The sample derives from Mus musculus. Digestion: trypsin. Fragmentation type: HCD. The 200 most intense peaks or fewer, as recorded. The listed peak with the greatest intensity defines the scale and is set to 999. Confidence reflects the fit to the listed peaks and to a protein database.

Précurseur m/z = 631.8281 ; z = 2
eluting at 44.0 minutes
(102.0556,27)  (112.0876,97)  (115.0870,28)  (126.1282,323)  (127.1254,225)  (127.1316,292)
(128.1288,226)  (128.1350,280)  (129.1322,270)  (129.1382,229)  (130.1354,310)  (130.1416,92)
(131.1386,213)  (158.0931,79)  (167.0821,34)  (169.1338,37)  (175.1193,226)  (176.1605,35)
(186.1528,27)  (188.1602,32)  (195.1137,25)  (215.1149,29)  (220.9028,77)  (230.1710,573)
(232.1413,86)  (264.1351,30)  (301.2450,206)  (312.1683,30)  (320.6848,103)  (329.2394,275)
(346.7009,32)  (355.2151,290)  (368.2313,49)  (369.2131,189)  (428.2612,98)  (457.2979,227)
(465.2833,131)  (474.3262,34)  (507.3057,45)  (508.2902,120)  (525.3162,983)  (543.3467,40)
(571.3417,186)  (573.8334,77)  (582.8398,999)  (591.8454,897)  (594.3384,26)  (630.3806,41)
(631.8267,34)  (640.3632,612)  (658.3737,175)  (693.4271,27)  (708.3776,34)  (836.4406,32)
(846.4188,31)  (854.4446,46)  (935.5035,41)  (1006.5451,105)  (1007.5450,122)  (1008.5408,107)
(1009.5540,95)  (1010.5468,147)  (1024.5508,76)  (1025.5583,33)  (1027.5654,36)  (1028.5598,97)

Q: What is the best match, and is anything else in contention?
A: [+229.1629]-VQNS[+79.9663]PPVGR - 0.99

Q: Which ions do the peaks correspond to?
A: precursor-H3PO4^2 = 582.8398; y5 = 525.3162; b4-H3PO4 = 640.3632; cleaved tag = 230.1710; tag reporter = 126.1282; tag reporter = 130.1354; tag reporter = 127.1316; tag reporter = 128.1350; b1 = 329.2394; tag reporter = 129.1322; tag reporter = 129.1382; b2 = 457.2979; tag reporter = 128.1288; y1 = 175.1193; tag reporter = 127.1254; tag reporter = 131.1386; a1 = 301.2450; b3 = 571.3417; y5-NH3 = 508.2902; y4 = 428.2612; imm. R-NH3 = 112.0876; tag reporter = 130.1416; y2 = 232.1413; y1-NH3 = 158.0931; a3 = 543.3467; precursor^2 = 631.8267; y7-H3PO4 = 708.3776; y8-H3PO4 = 836.4406; y2-NH3 = 215.1149; y6-H3PO4 = 594.3384; internal-PP = 195.1137

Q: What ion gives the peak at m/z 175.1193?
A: At m/z 175.1193: y1, corresponding to the last residue (R), charge 1+.

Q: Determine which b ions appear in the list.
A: b1, b2 and b3.

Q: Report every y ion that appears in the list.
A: y1, y2, y4 and y5.